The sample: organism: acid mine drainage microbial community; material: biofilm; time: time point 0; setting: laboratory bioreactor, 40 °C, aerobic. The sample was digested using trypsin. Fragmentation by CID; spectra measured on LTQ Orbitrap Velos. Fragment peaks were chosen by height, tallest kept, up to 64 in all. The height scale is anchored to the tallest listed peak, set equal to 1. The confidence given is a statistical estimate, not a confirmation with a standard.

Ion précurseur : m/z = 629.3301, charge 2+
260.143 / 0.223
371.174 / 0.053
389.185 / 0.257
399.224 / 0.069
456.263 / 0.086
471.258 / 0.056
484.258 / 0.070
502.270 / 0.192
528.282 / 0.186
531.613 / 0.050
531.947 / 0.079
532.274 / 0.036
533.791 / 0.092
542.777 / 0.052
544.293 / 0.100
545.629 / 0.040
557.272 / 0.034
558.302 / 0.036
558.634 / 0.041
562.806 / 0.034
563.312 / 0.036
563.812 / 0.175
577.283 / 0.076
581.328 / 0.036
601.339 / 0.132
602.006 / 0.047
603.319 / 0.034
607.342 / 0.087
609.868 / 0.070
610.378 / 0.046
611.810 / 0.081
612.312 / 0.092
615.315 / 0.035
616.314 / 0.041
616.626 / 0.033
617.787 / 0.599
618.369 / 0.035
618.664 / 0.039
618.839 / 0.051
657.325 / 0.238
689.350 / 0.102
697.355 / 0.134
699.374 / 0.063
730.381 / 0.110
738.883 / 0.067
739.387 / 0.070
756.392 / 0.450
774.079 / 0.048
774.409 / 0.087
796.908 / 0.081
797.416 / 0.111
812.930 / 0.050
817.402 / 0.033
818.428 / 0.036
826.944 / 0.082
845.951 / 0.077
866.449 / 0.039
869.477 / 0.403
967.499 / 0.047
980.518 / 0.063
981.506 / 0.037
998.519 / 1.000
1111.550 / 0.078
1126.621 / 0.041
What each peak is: 528.282 -> y4 | 657.325 -> y5 +E | 756.392 -> y6 +V | 869.477 -> y7 +I | 998.519 -> y8 +E | 1126.621 -> y9 +K | 563.812 -> y9++ | 260.143 -> b2 +MK | 389.185 -> b3 +E | 502.270 -> b4 +I | 601.339 -> b5 +V | 730.381 -> b6 +E | 1111.550 -> b9 +SFF | 980.518 -> y8-H2O | 371.174 -> b3-H2O | 484.258 -> b4-H2O
Candidate: MKEIVESFFK
Confidence in the match: 0.99
Formula: C59H92N12O16S
Precursor error: -1.5 ppm
Intensity explained: 52%
Cleavages seen: 7 of 9
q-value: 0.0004
Neutral mass: 1256.646 Da
Residues whose order the peaks leave open: S7-F9